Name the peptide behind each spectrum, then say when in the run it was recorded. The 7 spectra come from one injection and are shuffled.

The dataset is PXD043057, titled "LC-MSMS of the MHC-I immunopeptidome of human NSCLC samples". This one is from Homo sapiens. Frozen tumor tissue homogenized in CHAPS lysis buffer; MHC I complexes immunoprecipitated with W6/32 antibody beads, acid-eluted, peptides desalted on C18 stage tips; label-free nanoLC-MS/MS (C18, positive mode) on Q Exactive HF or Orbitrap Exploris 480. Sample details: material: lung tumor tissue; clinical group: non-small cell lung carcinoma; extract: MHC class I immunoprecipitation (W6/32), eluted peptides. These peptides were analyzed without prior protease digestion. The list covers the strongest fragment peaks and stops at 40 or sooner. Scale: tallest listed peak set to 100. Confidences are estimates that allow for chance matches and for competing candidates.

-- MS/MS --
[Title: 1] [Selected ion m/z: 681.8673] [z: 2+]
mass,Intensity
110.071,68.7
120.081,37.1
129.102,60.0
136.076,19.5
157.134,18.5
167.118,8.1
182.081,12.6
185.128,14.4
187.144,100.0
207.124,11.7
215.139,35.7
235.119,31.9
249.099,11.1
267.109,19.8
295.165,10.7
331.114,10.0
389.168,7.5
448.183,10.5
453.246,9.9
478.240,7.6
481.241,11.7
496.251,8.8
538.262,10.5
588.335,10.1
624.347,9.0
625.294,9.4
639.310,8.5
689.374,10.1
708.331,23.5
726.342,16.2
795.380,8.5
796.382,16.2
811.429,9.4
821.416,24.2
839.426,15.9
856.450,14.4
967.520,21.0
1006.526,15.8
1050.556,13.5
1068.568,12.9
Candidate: TLEHGTSLKTLY (99%)
Labelled peaks:
m/z 110.071: imm H
m/z 136.076: imm Y
m/z 182.081: y1
m/z 187.144: a2
m/z 215.139: b2
m/z 249.099: int. EH-H2O
m/z 267.109: int. EH
m/z 295.165: y2
m/z 453.246: a4
m/z 481.241: b4
m/z 538.262: b5
m/z 639.310: b6
m/z 708.331: b7-H2O
m/z 726.342: b7
m/z 811.429: a8
m/z 821.416: b8-H2O
m/z 839.426: b8
m/z 967.520: b9
m/z 1050.556: b10-H2O
m/z 1068.568: b10
Recorded at 43.0 min

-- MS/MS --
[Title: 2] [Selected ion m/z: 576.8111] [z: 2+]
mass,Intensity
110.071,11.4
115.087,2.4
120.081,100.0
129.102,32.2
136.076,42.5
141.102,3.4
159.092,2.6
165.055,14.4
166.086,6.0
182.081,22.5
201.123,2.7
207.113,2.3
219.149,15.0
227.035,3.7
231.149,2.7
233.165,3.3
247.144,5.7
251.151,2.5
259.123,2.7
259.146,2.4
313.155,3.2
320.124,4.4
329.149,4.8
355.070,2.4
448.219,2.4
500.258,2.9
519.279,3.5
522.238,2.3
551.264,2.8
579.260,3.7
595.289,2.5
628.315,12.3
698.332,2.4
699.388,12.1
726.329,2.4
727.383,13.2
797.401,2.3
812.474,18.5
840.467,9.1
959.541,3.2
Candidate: RTQNQVLFF (99%)
Labelled peaks:
m/z 120.081: imm F
m/z 166.086: y1
m/z 313.155: y2
m/z 500.258: b4
m/z 628.315: b5
m/z 699.388: a6
m/z 727.383: b6
m/z 812.474: a7
m/z 840.467: b7
Recorded at 69.2 min

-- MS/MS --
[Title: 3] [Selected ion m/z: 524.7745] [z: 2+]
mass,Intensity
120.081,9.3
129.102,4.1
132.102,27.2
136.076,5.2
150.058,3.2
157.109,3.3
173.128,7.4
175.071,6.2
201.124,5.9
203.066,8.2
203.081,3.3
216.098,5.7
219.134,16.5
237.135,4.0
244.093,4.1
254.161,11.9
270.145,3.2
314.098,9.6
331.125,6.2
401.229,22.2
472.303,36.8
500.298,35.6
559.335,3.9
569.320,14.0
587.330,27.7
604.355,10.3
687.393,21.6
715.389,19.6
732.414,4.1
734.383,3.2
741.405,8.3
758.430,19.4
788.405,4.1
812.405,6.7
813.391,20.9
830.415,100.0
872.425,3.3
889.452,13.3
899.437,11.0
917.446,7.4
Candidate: RPFVSQDSL (99%)
Labelled peaks:
m/z 120.081: imm F
m/z 132.102: y1
m/z 175.071: int. DS-CO
m/z 201.124: y2-H2O
m/z 203.066: int. DS
m/z 216.098: int. SQ
m/z 219.134: y2
m/z 237.135: b2-NH3
m/z 244.093: int. QD
m/z 254.161: b2
m/z 331.125: int. SQD
m/z 401.229: b3
m/z 472.303: a4
m/z 500.298: b4
m/z 559.335: a5
m/z 569.320: b5-H2O
m/z 587.330: b5
m/z 687.393: a6
m/z 715.389: b6
m/z 812.405: b7-H2O
m/z 813.391: b7-NH3
m/z 830.415: b7
m/z 889.452: a8
m/z 899.437: b8-H2O
m/z 917.446: b8
Recorded at 42.2 min

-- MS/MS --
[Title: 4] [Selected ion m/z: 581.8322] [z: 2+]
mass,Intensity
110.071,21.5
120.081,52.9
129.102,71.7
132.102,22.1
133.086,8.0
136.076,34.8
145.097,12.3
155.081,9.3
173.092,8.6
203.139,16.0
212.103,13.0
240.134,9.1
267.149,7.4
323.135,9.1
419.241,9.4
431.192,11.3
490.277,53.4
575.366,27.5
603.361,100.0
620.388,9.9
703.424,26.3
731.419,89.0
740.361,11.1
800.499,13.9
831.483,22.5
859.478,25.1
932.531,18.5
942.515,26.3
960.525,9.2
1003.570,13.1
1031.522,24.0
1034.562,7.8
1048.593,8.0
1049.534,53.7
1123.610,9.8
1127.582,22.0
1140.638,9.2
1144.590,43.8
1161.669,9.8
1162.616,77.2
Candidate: RVYALQQTAL (99%)
Labelled peaks:
m/z 132.102: y1
m/z 136.076: imm Y
m/z 203.139: y2
m/z 419.241: b3
m/z 490.277: b4
m/z 575.366: a5
m/z 603.361: b5
m/z 703.424: a6
m/z 731.419: b6
m/z 831.483: a7
m/z 859.478: b7
m/z 932.531: a8
m/z 942.515: b8-H2O
m/z 960.525: b8
Recorded at 46.4 min

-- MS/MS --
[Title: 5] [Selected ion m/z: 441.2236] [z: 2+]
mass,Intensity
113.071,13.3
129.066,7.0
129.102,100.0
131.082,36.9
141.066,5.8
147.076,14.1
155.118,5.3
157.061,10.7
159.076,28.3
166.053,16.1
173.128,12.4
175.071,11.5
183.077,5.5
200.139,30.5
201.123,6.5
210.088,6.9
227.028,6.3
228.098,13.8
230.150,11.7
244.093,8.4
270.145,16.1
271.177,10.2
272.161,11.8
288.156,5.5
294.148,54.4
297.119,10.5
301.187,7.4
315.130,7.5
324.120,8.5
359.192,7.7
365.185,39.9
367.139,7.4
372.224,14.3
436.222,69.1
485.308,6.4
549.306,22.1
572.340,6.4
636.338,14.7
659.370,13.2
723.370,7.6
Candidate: ASSSIAAKM[Oxidation] (99%)
Labelled peaks:
m/z 131.082: a2
m/z 141.066: b2-H2O
m/z 147.076: int. SS-CO
m/z 157.061: int. SS-H2O
m/z 159.076: b2
m/z 166.053: y1
m/z 173.128: int. SI-CO
m/z 175.071: int. SS
m/z 200.139: int. AK
m/z 201.123: int. SI
m/z 228.098: b3-H2O
m/z 230.150: y2-CH4SO
m/z 270.145: int. SSI-H2O
m/z 271.177: int. AAK
m/z 272.161: int. SIA
m/z 288.156: int. SSI
m/z 294.148: y2
m/z 301.187: y3-CH4SO
m/z 315.130: b4-H2O
m/z 359.192: int. SSIA
m/z 365.185: y3
m/z 372.224: y4-CH4SO
m/z 436.222: y4
m/z 485.308: y5-CH4SO
m/z 549.306: y5
m/z 572.340: y6-CH4SO
m/z 636.338: y6
m/z 659.370: y7-CH4SO
m/z 723.370: y7
Recorded at 13.3 min

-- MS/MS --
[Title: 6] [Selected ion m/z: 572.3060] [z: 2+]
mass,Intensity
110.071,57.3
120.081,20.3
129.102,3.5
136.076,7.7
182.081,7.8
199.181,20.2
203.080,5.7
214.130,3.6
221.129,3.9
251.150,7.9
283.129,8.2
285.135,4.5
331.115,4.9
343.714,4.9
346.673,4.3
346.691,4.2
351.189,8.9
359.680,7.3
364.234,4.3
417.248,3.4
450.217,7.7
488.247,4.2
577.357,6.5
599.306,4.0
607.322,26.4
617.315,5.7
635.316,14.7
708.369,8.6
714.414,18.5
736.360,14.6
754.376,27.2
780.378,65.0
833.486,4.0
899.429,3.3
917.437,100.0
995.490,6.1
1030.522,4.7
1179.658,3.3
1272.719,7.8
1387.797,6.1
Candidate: LLHGRHFTY (99%)
Labelled peaks:
m/z 110.071: imm H
m/z 120.081: imm F
m/z 136.076: imm Y
m/z 182.081: y1
m/z 199.181: a2
m/z 214.130: int. GR
m/z 251.150: int. LH
m/z 283.129: y2
m/z 285.135: int. HF
m/z 351.189: int. HGR
m/z 364.234: b3
m/z 450.217: y7-H2O^2
m/z 488.247: int. HGRH
m/z 577.357: b5
m/z 714.414: b6
m/z 780.378: y6
m/z 899.429: y7-H2O
m/z 917.437: y7
m/z 1030.522: y8
Recorded at 32.3 min

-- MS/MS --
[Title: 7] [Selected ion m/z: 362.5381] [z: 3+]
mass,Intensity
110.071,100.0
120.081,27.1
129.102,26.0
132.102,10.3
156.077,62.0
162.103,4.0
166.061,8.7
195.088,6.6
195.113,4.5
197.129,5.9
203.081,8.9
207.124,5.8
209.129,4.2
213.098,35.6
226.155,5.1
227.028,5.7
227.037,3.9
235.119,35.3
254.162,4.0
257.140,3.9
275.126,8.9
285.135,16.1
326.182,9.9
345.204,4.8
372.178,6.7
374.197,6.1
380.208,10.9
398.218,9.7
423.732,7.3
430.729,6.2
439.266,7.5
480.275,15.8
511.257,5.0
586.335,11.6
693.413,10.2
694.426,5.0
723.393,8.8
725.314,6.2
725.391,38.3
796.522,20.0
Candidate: KPHHFLLGH (99%)
Labelled peaks:
m/z 110.071: imm H
m/z 120.081: imm F
m/z 156.077: y1
m/z 195.088: y2-H2O
m/z 207.124: int. PH-CO
m/z 209.129: b2-NH3
m/z 213.098: y2
m/z 226.155: b2
m/z 235.119: int. PH
m/z 257.140: int. HF-CO
m/z 275.126: int. HH
m/z 285.135: int. HF
m/z 326.182: y3
m/z 345.204: b3-H2O
m/z 372.178: int. PHH
m/z 398.218: int. HFL
m/z 430.729: y7^2
m/z 439.266: y4
m/z 586.335: y5
m/z 723.393: y6
Recorded at 30.0 min